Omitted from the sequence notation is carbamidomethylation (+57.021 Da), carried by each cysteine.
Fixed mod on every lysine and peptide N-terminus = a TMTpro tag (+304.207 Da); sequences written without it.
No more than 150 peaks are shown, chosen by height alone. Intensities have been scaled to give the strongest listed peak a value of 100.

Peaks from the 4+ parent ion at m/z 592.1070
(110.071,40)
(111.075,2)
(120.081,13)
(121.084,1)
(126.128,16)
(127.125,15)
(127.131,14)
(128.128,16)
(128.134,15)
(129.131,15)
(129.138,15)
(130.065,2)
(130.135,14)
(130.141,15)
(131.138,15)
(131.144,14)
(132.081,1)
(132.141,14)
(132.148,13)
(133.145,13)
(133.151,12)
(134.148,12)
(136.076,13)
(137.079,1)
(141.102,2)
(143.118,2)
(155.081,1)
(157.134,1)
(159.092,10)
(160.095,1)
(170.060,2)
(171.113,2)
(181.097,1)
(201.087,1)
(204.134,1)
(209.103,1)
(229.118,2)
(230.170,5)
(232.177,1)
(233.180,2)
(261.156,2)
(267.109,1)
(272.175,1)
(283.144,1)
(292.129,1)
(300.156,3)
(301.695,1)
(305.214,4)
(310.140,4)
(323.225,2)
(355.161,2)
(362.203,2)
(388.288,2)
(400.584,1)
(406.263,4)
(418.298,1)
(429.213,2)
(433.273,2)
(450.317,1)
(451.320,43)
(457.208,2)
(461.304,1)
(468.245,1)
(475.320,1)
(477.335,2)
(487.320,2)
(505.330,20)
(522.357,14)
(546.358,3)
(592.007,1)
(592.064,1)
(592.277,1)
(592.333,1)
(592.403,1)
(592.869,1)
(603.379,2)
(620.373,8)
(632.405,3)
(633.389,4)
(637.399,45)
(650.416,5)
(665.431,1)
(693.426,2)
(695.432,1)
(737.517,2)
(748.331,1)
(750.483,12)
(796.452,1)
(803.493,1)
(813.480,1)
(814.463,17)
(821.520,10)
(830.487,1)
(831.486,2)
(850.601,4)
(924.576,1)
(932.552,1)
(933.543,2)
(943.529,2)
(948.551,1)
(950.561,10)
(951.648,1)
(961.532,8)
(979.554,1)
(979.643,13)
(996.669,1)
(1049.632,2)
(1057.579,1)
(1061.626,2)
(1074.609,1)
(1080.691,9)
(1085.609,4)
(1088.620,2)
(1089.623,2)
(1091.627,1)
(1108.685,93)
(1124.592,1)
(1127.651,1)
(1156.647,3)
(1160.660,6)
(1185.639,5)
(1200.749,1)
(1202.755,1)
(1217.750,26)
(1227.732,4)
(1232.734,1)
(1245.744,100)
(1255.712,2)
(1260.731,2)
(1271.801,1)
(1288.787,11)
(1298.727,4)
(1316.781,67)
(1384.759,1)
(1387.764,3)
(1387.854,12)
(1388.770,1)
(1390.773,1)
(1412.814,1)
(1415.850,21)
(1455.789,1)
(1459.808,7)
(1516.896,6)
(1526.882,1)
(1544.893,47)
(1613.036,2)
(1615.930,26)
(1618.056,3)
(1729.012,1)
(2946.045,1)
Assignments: y1 451.320, y2 637.399, y3 750.483, y4 821.520, y5 950.561, y6 1049.632, b1 737.517, b2 850.601, b3 979.643, b4 1108.685, b5 1245.744, b6 1316.781, b7 1415.850, b8 1544.893, b9 1615.930, b10 1729.012, y2-NH3 620.373, y5-H2O 932.552, y5-NH3 933.543, b5-H2O 1227.732, b8-H2O 1526.882, a3 951.648, a4 1080.691, a5 1217.750, a6 1288.787, a7 1387.854, a8 1516.896, internal AV-CO 143.118, internal AV 171.113, internal EA 201.087, internal HA 209.103, internal VE 229.118, internal EH 267.109, internal AVE 300.156, imm. H 110.071, imm. W 159.092, whole tag 305.214, reporter 126.128, reporter 127.125, reporter 127.131, reporter 128.128, reporter 128.134, reporter 129.131, reporter 129.138, reporter 130.135, reporter 130.141, reporter 131.138, reporter 131.144, reporter 132.141, reporter 132.148, reporter 133.145, reporter 133.151, reporter 134.148, imm. H 13C 111.075, imm. W 13C 160.095
Ranked matches:
  KLEEHAVEALWK (prob. 0.99)
Error: +0.1 ppm
Intensity explained: 78%
Backbone bonds with an ion: 11 of 11
From protein: Tuberin (Tsc2, P49816)
Taxon: Rattus norvegicus
Order not shown by the fragments: none

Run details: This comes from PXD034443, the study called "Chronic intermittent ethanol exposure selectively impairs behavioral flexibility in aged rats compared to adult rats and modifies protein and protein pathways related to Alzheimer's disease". This one is from Rattus norvegicus. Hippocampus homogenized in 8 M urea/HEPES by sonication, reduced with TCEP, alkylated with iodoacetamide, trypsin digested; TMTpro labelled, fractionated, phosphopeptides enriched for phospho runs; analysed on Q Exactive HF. Sample conditions: material: hippocampus; time: young adult (8 weeks old at start); tmt mix: ethanol gavage and water gavage rats; fraction: 7. The protease here was trypsin. Data acquired on Q Exactive HF.